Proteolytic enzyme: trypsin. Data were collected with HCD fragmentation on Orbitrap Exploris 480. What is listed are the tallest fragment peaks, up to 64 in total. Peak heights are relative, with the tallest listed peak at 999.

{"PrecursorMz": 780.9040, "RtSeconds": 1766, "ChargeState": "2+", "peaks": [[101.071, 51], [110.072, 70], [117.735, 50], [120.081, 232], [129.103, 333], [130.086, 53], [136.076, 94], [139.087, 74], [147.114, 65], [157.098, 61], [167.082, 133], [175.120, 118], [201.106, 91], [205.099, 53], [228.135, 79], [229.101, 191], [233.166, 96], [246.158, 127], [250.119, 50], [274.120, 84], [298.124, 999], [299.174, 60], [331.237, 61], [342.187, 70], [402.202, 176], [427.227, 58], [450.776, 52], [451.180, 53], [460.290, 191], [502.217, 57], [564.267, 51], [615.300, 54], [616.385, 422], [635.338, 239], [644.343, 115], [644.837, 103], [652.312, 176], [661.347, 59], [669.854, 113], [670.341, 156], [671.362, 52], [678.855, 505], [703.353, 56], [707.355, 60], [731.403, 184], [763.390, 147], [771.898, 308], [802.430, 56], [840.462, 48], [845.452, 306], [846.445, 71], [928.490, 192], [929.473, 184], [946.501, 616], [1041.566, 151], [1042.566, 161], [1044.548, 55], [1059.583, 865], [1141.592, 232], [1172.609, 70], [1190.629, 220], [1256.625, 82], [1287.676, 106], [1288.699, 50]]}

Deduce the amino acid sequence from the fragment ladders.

Converting the precursor at m/z 780.9040 (2+) to neutral mass gives 1559.793 Da.

The y ions, taken from the C-terminus, build up from water plus a proton (19.018):
y1 175.120: +156.102 = R
y2 246.158: +71.038 = A
y4 460.290: +214.132 = possibly L/I + T
y? 616.385: +156.095 = possibly R, or G + V
y? 731.403: +115.018 = D
y? 845.452: +114.049 = N
y? 946.501: +101.049 = T
y? 1059.583: +113.082 = L/I
y? 1190.629: +131.046 = M
y? 1287.676: +97.047 = P
Remainder from the last y ion to MH+: 273.12 = possibly S + W

b ladder, starting at 1.007 for a proton, read from the N-terminus:
b2 205.099: +204.092 = possibly F + G
b3 274.120: +69.021 = S(-18.01)
b5 502.217: +228.097 = possibly D + L/I, or E + V, or M + P, or N + N
b6 615.300: +113.083 = L/I

So far the sequence reads [gap 204.092]S[Dehydrated]PMLTND[gap 156.095][gap 214.132]AR, with masses in place of the unread parts. L stands for leucine or isoleucine, which have the same mass.

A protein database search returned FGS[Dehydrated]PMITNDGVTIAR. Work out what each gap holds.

204.092 = FG (calculated 204.090)
156.095 = GV (calculated 156.090)
214.132 = TI (calculated 214.132)
Total: 1559.777 Da calculated, 1559.793 Da from the precursor.

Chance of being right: 90%
Peaks accounted for: immonium F at 120.081 | GV-CO internal at 129.103 | S[Dehydrated]P-CO internal at 139.087 | GV internal at 157.098 | S[Dehydrated]P internal at 167.082 | y1 at 175.120 | PM-CO internal at 201.106 | b2 at 205.099 | PM internal at 229.101 | y2 at 246.158 | b3 at 274.120 | S[Dehydrated]PM internal at 298.124 | PMI internal at 342.187 | y4 at 460.290 | b5 at 502.217 | b6 at 615.300 | y6 at 616.385 | y12-H2O^2 at 635.338 | y12^2 at 644.343 | y13-H2O^2 at 669.854 | y13-NH3^2 at 670.341 | y13^2 at 678.855 | y7 at 731.403 | precursor-H2O^2 at 771.898 | y8 at 845.452 | y9-H2O at 928.490 | y9-NH3 at 929.473 | y9 at 946.501 | y10-H2O at 1041.566 | y10-NH3 at 1042.566 | y10 at 1059.583 | y11-H2O at 1172.609 | y11 at 1190.629 | y12 at 1287.676